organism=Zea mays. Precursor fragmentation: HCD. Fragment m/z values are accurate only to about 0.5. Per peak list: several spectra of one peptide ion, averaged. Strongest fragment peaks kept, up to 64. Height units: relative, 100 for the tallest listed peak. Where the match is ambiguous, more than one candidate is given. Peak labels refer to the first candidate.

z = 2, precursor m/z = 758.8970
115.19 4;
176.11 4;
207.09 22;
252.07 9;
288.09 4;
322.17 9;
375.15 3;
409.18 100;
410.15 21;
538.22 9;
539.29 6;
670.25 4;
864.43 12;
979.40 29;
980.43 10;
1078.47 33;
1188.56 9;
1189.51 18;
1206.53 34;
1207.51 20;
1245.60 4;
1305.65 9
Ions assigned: y6^2 (375.15); y7 (864.43); y8 (979.40); y9 (1078.47); y10 (1206.53); y11 (1305.65); b5 (538.22); b11 (1245.60); y10-H2O (1188.56); y10-NH3 (1189.51); y8+i (980.43); y10+i (1207.51)
Ranking:
1) NPVQVDDNLHLPR (very strong, 99%)
PTMs: none
Matched intensity: 51%
Bonds covered: 7 of 12